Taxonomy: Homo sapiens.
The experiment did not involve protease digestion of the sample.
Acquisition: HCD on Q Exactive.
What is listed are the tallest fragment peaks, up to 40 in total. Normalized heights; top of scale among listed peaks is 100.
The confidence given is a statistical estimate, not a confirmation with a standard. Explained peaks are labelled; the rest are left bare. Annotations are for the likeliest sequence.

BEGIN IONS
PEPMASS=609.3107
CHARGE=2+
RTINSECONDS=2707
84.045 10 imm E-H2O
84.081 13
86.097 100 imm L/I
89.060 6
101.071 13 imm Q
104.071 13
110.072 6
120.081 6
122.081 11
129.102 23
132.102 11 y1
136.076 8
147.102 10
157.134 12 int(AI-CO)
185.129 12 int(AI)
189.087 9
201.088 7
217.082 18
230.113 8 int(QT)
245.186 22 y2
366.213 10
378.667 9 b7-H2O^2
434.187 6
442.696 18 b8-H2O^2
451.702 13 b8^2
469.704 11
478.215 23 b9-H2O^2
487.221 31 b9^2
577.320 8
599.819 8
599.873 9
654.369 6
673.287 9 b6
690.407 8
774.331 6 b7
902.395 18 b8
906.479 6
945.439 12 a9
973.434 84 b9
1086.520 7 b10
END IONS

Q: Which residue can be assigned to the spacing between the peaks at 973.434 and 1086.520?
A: The gap comes to 113.086. The residue that fits is leucine or isoleucine (L/I), residue mass 113.084.

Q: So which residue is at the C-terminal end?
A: L/I, that is, leucine or isoleucine.

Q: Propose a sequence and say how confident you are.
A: GERDSQTQAIL - 99%

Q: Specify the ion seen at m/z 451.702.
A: m/z 451.702 is assigned as b8^2, that is, the first 8 residues (GERDSQTQ), charge 2+.

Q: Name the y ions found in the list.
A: y1 and y2.